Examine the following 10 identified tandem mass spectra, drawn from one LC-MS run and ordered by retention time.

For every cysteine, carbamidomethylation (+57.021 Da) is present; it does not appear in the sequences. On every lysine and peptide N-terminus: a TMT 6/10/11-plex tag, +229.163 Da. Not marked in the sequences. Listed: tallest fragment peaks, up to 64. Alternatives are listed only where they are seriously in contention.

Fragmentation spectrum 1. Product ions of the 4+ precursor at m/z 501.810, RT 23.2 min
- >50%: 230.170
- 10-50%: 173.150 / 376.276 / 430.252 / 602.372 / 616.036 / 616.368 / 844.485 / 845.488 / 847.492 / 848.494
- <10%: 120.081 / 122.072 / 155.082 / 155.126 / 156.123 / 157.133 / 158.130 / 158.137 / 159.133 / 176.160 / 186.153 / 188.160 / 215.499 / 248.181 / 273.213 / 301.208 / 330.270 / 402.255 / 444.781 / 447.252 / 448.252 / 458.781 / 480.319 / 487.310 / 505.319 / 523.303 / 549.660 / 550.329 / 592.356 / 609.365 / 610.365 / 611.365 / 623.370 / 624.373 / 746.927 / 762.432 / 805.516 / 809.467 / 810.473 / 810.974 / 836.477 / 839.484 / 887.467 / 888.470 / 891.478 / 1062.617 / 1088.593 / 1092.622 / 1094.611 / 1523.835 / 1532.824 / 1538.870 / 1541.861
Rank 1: AEKEEKPEK (prob. 99%)
Modified residues: only the fixed ones
Backbone bonds with an ion: 8 of 8
Organism: Mus musculus
Order not fixed by the main ion series: none
Ions assigned: 376.28 [y1]; 505.32 [y2]; 602.37 [y3]; 480.32 [y4^2]; 609.37 [y6^2]; 301.21 [b1]; 430.25 [b2]; 458.78 [b4^2]; 523.30 [b5^2]; 487.31 [y2-H2O]; 273.21 [a1]; 402.26 [a2]; 230.17 [intact tag]

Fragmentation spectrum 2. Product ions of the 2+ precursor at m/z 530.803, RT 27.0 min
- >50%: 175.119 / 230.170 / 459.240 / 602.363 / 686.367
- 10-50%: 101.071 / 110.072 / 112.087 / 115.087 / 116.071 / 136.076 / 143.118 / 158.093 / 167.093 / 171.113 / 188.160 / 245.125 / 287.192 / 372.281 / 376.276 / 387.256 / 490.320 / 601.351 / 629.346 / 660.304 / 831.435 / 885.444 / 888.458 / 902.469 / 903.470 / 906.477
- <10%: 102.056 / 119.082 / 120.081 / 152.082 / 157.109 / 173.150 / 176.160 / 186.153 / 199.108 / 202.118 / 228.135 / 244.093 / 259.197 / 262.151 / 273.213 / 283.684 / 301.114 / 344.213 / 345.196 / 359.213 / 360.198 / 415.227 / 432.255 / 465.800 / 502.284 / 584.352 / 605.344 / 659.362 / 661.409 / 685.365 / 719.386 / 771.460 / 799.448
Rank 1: GGDAVGLSR (prob. 99%)
Modified residues: only the fixed ones
Backbone bonds with an ion: 7 of 8
Organism: Mus musculus
Order not fixed by the main ion series: A4-V5
Ions assigned: 175.12 [y1]; 262.15 [y2]; 432.26 [y4]; 602.36 [y6]; 287.19 [b1]; 344.21 [b2]; 459.24 [b3]; 629.35 [b5]; 686.37 [b6]; 799.45 [b7]; 157.11 [y1-H2O]; 158.09 [y1-NH3]; 245.13 [y2-NH3]; 415.23 [y4-NH3]; 584.35 [y6-H2O]; 259.20 [a1]; 601.35 [a5]; 771.46 [a7]; 143.12 [internal AV-CO]; 171.11 [internal AV]; 228.14 [internal AVG]; 244.09 [internal GDA]; 112.09 [R-NH3 immonium]; 230.17 [intact tag]

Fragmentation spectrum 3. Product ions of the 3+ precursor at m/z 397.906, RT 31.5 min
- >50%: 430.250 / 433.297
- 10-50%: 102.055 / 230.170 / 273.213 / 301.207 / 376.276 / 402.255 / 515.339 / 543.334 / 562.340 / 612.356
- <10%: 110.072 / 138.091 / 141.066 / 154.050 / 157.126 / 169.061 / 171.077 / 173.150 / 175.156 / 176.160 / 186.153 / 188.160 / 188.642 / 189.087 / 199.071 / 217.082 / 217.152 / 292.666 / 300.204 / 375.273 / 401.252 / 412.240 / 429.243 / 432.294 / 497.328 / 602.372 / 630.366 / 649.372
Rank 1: AELSEGK (prob. 99%)
Modified residues: only the fixed ones
Backbone bonds with an ion: 6 of 6
Organism: Mus musculus
Order not fixed by the main ion series: none
Ions assigned: 376.28 [y1]; 188.64 [y1^2]; 433.30 [y2]; 217.15 [y2^2]; 562.34 [y3]; 649.37 [y4]; 301.21 [b1]; 430.25 [b2]; 543.33 [b3]; 630.37 [b4]; 412.24 [b2-H2O]; 612.36 [b4-H2O]; 273.21 [a1]; 402.26 [a2]; 515.34 [a3]; 602.37 [a4]; 189.09 [internal SE-CO]; 199.07 [internal SE-H2O]; 217.08 [internal SE]; 102.06 [E immonium]; 230.17 [intact tag]

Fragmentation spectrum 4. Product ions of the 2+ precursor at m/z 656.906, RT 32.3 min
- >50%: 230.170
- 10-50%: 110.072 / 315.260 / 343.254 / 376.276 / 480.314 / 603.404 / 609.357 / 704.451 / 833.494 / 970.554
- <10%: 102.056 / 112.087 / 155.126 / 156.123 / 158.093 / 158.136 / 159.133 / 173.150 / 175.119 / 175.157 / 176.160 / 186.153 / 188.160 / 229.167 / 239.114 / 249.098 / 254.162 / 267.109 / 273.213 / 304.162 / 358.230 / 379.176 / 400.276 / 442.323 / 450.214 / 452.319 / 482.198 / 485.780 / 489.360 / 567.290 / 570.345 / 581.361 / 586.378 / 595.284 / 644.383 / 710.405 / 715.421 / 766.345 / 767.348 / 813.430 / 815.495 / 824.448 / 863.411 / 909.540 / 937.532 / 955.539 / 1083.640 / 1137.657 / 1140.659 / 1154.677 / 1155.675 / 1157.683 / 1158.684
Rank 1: IHETNLK (prob. 99%)
Modified residues: only the fixed ones
Backbone bonds with an ion: 6 of 6
Organism: Mus musculus
Order not fixed by the main ion series: none
Ions assigned: 376.28 [y1]; 489.36 [y2]; 603.40 [y3]; 704.45 [y4]; 833.49 [y5]; 970.55 [y6]; 485.78 [y6^2]; 343.25 [b1]; 480.31 [b2]; 609.36 [b3]; 710.41 [b4]; 824.45 [b5]; 937.53 [b6]; 586.38 [y3-NH3]; 315.26 [a1]; 452.32 [a2]; 581.36 [a3]; 909.54 [a6]; 239.11 [internal HE-CO]; 249.10 [internal HE-H2O]; 267.11 [internal HE]; 482.20 [internal HETN]; 102.06 [E immonium]; 110.07 [H immonium]; 230.17 [intact tag]

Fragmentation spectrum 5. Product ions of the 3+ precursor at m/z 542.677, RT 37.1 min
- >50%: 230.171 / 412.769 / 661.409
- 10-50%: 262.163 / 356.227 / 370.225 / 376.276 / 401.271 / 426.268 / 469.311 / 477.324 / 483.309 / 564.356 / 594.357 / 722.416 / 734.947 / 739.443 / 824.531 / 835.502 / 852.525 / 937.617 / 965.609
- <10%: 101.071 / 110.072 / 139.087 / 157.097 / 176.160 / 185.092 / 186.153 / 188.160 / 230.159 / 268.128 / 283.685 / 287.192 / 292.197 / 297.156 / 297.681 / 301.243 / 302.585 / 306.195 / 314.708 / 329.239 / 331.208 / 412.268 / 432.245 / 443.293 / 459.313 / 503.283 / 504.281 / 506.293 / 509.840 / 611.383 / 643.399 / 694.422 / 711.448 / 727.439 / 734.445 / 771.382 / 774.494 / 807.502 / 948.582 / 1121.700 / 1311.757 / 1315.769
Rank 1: GRPAQLLPSTK (prob. 99%)
Modified residues: only the fixed ones
Backbone bonds with an ion: 9 of 10
Organism: Mus musculus
Order not fixed by the main ion series: P3-A4
Ions assigned: 376.28 [y1]; 477.32 [y2]; 564.36 [y3]; 661.41 [y4]; 331.21 [y4^2]; 774.49 [y5]; 287.19 [b1]; 443.29 [b2]; 611.38 [b4]; 306.20 [b4^2]; 739.44 [b5]; 370.23 [b5^2]; 852.53 [b6]; 965.61 [b7]; 483.31 [b7^2]; 459.31 [y2-H2O]; 230.16 [y2-H2O^2]; 643.40 [y4-H2O]; 426.27 [b2-NH3]; 262.16 [b3-NH3^2]; 594.36 [b4-NH3]; 297.68 [b4-NH3^2]; 722.42 [b5-NH3]; 835.50 [b6-NH3]; 948.58 [b7-NH3]; 711.45 [a5]; 824.53 [a6]; 937.62 [a7]; 157.10 [internal PS-CO]; 185.09 [internal PS]; 297.16 [internal PAQ]; 101.07 [Q immonium]; 230.17 [intact tag]

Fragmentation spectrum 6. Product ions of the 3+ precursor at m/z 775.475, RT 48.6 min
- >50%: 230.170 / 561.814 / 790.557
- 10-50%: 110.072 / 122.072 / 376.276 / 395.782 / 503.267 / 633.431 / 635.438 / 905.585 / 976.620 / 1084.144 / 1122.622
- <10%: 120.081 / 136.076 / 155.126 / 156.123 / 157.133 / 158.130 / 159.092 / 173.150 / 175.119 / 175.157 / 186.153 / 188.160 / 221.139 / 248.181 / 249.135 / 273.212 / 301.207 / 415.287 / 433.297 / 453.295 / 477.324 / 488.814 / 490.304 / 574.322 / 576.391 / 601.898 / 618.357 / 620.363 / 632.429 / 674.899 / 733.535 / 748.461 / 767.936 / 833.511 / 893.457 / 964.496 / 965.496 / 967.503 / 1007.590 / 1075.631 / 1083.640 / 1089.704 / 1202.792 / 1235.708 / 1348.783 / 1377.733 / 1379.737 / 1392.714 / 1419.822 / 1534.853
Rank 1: ASDKFDIIADGKK (prob. 99%)
Modified residues: only the fixed ones
Backbone bonds with an ion: 10 of 12
Organism: Mus musculus
Order not fixed by the main ion series: S2-D3, K4-F5
Ions assigned: 376.28 [y1]; 733.54 [y2]; 790.56 [y3]; 395.78 [y3^2]; 905.59 [y4]; 453.30 [y4^2]; 976.62 [y5]; 488.81 [y5^2]; 1089.70 [y6]; 1202.79 [y7]; 601.90 [y7^2]; 301.21 [b1]; 503.27 [b3]; 1007.59 [b5]; 1122.62 [b6]; 561.81 [b6^2]; 1235.71 [b7]; 618.36 [b7^2]; 1348.78 [b8]; 674.90 [b8^2]; 1419.82 [b9]; 1534.85 [b10]; 767.94 [b10^2]; 273.21 [a1]; 415.29 [internal GK]; 620.36 [internal DKF]; 120.08 [F immonium]; 230.17 [intact tag]

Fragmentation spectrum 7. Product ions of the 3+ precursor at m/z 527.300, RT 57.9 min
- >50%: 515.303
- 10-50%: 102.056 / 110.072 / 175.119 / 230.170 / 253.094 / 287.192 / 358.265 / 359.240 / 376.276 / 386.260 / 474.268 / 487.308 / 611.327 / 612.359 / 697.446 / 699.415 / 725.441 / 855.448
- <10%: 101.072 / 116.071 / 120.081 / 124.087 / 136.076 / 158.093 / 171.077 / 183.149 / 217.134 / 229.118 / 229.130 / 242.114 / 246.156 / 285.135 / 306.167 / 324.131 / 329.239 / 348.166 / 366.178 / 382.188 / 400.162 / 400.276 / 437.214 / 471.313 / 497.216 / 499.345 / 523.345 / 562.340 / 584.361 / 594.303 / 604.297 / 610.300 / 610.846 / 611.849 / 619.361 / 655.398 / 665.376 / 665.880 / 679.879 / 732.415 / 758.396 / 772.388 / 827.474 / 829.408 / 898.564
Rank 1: GVEPLPFHDLAR (prob. 99%)
Modified residues: only the fixed ones
Backbone bonds with an ion: 11 of 11
Organism: Mus musculus
Order not fixed by the main ion series: none
Ions assigned: 175.12 [y1]; 246.16 [y2]; 359.24 [y3]; 474.27 [y4]; 611.33 [y5]; 306.17 [y5^2]; 758.40 [y6]; 855.45 [y7]; 287.19 [b1]; 386.26 [b2]; 515.30 [b3]; 612.36 [b4]; 725.44 [b5]; 158.09 [y1-NH3]; 229.13 [y2-NH3]; 594.30 [y5-NH3]; 358.27 [a2]; 487.31 [a3]; 584.36 [a4]; 697.45 [a5]; 229.12 [internal VE]; 253.09 [internal HD]; 285.14 [internal FH]; 366.18 [internal HDL]; 382.19 [internal PFH]; 400.16 [internal FHD]; 437.21 [internal HDLA]; 497.22 [internal PFHD]; 610.30 [internal PFHDL]; 102.06 [E immonium]; 110.07 [H immonium]; 120.08 [F immonium]; 230.17 [intact tag]

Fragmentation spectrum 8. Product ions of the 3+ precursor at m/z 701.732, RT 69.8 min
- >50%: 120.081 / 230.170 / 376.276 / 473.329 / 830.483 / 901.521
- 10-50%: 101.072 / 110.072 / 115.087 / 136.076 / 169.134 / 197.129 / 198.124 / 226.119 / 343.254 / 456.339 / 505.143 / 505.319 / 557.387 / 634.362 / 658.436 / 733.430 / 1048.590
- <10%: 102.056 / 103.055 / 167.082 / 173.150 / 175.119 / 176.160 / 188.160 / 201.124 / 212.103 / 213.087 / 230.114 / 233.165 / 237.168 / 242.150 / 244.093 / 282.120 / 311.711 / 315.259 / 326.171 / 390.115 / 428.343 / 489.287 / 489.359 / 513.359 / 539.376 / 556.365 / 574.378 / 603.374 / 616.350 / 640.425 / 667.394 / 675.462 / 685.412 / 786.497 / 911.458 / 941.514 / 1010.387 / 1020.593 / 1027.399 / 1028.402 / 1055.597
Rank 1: LLTTQDFPQPVEEK (prob. 99%)
Modified residues: only the fixed ones
Backbone bonds with an ion: 12 of 13
Organism: Mus musculus
Order not fixed by the main ion series: P8-Q9
Ions assigned: 376.28 [y1]; 505.32 [y2]; 634.36 [y3]; 733.43 [y4]; 830.48 [y5]; 1055.60 [y7]; 343.25 [b1]; 456.34 [b2]; 557.39 [b3]; 658.44 [b4]; 786.50 [b5]; 901.52 [b6]; 1048.59 [b7]; 616.35 [y3-H2O]; 941.51 [y6-NH3]; 539.38 [b3-H2O]; 640.43 [b4-H2O]; 315.26 [a1]; 428.34 [a2]; 1020.59 [a7]; 169.13 [internal PV-CO]; 197.13 [internal PV]; 198.12 [internal PQ-CO]; 212.10 [internal TQ-H2O]; 226.12 [internal PQ]; 230.11 [internal TQ]; 244.09 [internal QD]; 326.17 [internal PVE]; 101.07 [Q immonium]; 102.06 [E immonium]; 120.08 [F immonium]; 230.17 [intact tag]

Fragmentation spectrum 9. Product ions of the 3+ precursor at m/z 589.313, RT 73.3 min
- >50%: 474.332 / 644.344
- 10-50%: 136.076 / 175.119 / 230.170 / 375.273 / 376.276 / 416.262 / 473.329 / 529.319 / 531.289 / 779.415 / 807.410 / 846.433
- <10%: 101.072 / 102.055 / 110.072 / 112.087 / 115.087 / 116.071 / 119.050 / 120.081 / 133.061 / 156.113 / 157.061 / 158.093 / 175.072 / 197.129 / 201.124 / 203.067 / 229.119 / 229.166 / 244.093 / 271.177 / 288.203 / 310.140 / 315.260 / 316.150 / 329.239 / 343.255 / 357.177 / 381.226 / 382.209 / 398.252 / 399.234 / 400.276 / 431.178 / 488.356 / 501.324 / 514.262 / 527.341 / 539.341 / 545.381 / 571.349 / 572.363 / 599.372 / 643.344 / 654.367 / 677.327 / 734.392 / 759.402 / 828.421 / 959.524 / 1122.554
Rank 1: IGEDYISDLDQLR (prob. 99%)
Modified residues: only the fixed ones
Backbone bonds with an ion: 12 of 12
Organism: Mus musculus
Order not fixed by the main ion series: none
Ions assigned: 175.12 [y1]; 288.20 [y2]; 416.26 [y3]; 531.29 [y4]; 759.40 [y6]; 846.43 [y7]; 959.52 [y8]; 343.26 [b1]; 400.28 [b2]; 529.32 [b3]; 644.34 [b4]; 807.41 [b5]; 1122.55 [b8]; 158.09 [y1-NH3]; 271.18 [y2-NH3]; 398.25 [y3-H2O]; 399.23 [y3-NH3]; 514.26 [y4-NH3]; 828.42 [y7-H2O]; 315.26 [a1]; 501.32 [a3]; 779.42 [a5]; 175.07 [internal SD-CO]; 201.12 [internal IS]; 203.07 [internal SD]; 229.12 [internal DL]; 244.09 [internal DQ]; 316.15 [internal ISD]; 357.18 [internal LDQ]; 431.18 [internal SDLD]; 101.07 [Q immonium]; 102.06 [E immonium]; 112.09 [R-NH3 immonium]; 136.08 [Y immonium]; 230.17 [intact tag]

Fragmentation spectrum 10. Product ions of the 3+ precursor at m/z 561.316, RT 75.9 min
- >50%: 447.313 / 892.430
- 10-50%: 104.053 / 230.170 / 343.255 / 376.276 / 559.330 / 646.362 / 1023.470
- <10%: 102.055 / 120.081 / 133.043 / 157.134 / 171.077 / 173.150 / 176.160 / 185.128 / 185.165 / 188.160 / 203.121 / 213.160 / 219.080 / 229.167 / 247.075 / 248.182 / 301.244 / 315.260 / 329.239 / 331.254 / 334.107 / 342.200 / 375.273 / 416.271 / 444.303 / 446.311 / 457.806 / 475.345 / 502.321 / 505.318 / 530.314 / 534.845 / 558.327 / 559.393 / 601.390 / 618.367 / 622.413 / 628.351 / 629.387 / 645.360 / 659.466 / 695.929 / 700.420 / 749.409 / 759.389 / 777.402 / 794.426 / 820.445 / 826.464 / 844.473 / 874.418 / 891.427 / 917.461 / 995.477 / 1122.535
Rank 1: LTDSMDMVLAK (prob. 99%)
Modified residues: only the fixed ones
Backbone bonds with an ion: 10 of 10
Organism: Mus musculus
Order not fixed by the main ion series: none
Ions assigned: 376.28 [y1]; 447.31 [y2]; 659.47 [y4]; 343.26 [b1]; 444.30 [b2]; 559.33 [b3]; 646.36 [b4]; 777.40 [b5]; 892.43 [b6]; 1023.47 [b7]; 1122.54 [b8]; 628.35 [b4-H2O]; 759.39 [b5-H2O]; 874.42 [b6-H2O]; 315.26 [a1]; 618.37 [a4]; 749.41 [a5]; 995.48 [a7]; 157.13 [internal LA-CO]; 185.13 [internal LA]; 185.17 [internal VL-CO]; 213.16 [internal VL]; 219.08 [internal SM]; 247.08 [internal MD]; 334.11 [internal DSM]; 104.05 [M immonium]; 230.17 [intact tag]
Probably mixed in: VSNVAGSVECSADLFVK (4+, m/z 560.81): 416.27 [b2]; 475.35 [y2]; 530.31 [b3]; 622.41 [y3]; 629.39 [b4]; 700.42 [b5]; 844.47 [b7]

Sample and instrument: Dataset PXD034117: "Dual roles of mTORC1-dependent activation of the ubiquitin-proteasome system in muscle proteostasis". Organism: Mus musculus. Proteins were subjected to digestion with trypsin. The spectra were recorded on Q Exactive HF.